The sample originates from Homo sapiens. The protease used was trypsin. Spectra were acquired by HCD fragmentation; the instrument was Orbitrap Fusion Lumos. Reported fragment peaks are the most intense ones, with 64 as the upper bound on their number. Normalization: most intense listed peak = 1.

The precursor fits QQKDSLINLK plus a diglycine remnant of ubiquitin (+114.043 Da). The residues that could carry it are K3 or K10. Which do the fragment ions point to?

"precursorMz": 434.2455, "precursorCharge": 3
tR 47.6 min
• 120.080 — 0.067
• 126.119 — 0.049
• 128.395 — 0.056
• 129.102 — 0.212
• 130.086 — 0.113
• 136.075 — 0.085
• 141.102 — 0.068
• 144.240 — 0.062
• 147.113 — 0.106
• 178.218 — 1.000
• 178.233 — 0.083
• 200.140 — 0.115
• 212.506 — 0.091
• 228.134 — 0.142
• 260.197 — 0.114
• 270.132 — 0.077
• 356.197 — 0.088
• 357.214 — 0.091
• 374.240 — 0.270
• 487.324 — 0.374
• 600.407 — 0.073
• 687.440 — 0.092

y1+ at 147.113, y2+ at 260.197 and y4+ at 487.324 can be matched with the modification on K3, but not with it on K10. QQK[GG]DSLINLK, with K3 as the site.

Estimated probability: 0.99
Annotated peaks: 147.113 y1+, 260.197 y2+, 374.240 y3+, 487.324 y4+, 600.407 y5+, 687.440 y6+, 129.102 y1-H2O+, 130.086 y1-NH3+, 357.214 y3-NH3+